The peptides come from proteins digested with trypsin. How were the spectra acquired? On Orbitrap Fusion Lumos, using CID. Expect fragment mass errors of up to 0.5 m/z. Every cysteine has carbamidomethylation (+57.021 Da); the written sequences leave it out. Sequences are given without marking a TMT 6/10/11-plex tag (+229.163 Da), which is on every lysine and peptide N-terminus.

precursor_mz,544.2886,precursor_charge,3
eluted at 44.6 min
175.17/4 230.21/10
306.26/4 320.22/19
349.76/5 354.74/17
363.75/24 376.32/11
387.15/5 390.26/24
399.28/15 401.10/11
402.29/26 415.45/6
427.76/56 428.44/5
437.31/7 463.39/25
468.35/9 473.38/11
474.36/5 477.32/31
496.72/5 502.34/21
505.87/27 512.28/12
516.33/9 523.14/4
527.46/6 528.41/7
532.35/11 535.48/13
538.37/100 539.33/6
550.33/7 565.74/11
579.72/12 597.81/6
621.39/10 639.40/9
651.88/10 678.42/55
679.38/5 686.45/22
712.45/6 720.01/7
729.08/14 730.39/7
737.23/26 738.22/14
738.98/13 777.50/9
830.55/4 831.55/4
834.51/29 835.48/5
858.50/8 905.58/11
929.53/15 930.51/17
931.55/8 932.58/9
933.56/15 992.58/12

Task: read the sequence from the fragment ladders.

The precursor has m/z 544.2886 and charge 3+, which gives a neutral mass of 1629.844 Da.

y ions, from the C-terminus, starting at water plus a proton (19.018):
y1 175.17: +156.15 = R
y3 437.31: +262.14 = perhaps D + F, or D + M(+15.99), or M + M, or V + Y (order unknown)
y4 550.33: +113.02 = L/I
y5 621.39: +71.06 = A
y6 678.42: +57.03 = G
y7 777.50: +99.08 = V
y8 834.51: +57.01 = G
y9 905.58: +71.07 = A
y10 992.58: +87.00 = S
Between the last y ion and the whole peptide (MH+): 638.27 = residues left unassigned

Stepping through the b ions from the N-terminus, beginning from a proton (1.007):
b 502.34: +501.33 = residues left unassigned
b 639.40: +137.06 = H

What the steps support is <gap 501.33>HSAGVGAL<gap 262.14>R; they leave the rest open. L stands for leucine or isoleucine, which have the same mass.

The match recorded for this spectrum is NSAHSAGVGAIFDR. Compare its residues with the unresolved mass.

The gap of 501.33 is (tmt)-NSA, calculated 501.275.
The gap of 262.14 is FD, calculated 262.095.
Whole peptide: calculated 1629.843 Da, measured 1629.844.

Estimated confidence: very strong
Ion assignments: 175.17 -> y1, 320.22 -> b4++, 363.75 -> b5++, 399.28 -> b6++, 401.10 -> y12+++, 427.76 -> b7++, 437.31 -> y3, 468.35 -> b8-H2O++, 477.32 -> b8++, 502.34 -> b3, 505.87 -> b9++, 532.35 -> y4-H2O or b10-H2O++, 538.37 -> precursor-H2O+++, 550.33 -> y4, 565.74 -> y11++, 597.81 -> b11++, 621.39 -> y5, 639.40 -> b4, 678.42 -> y6, 679.38 -> y6 isotope, 720.01 -> b13-H2O++, 729.08 -> b13++, 777.50 -> y7, 834.51 -> y8, 835.48 -> y8 isotope, 905.58 -> y9, 992.58 -> y10